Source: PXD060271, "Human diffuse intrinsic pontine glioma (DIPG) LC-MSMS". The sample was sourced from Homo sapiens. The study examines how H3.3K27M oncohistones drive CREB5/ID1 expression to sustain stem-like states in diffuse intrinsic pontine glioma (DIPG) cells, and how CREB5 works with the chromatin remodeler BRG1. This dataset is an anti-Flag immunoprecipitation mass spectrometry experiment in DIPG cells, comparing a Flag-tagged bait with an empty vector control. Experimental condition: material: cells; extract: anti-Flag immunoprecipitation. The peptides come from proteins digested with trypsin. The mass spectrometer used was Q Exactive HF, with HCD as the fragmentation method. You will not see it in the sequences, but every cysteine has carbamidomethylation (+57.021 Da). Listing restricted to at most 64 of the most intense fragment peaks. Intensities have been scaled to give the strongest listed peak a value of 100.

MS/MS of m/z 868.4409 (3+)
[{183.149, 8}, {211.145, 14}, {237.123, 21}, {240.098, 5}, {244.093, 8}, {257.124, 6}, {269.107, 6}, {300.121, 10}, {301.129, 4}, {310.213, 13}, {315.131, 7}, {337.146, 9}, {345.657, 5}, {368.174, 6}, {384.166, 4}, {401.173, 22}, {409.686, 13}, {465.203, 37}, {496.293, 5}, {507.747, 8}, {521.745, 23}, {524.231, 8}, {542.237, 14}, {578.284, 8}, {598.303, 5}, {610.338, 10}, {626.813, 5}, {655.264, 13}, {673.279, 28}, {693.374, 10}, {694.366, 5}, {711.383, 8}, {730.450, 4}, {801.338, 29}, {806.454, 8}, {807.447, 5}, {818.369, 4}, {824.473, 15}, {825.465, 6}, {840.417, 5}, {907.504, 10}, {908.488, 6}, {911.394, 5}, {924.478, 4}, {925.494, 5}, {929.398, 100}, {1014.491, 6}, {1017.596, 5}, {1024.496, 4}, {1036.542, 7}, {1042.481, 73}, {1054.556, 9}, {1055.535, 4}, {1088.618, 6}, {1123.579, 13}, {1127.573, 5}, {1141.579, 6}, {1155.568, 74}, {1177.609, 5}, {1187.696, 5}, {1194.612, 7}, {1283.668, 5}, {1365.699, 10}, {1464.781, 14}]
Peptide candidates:
1. HMVSSMQQILPIVWNTLTESAAF | 0.99
PTMs: none; Formula: C117H183N29O34S2; Mass error: +3.3 ppm; Intensity explained: 72%; Organism: Homo sapiens; Residues the ladder does not order: H1-M2, W14-T18, E19-A21, A22-F23
Ion assignments: y2 (237.123); y5 (524.231); b2 (269.107); b3 (368.174); b5 (542.237); b6 (673.279); b6++ (337.146); b7 (801.338); b7++ (401.173); b8 (929.398); b8++ (465.203); b9 (1042.481); b9++ (521.745); b10 (1155.568); b10++ (578.284); b11++ (626.813); b12 (1365.699); b13 (1464.781); b6-H2O (655.264); b8-H2O (911.394); b16-H2O++ (924.478); a9 (1014.491); a10 (1127.573); internal LP-CO (183.149); internal LP (211.145); internal QQ (257.124); internal WN (301.129); internal PIV (310.213); internal PIVW (496.293); internal PIVWN (610.338); internal PIVWNT (711.383)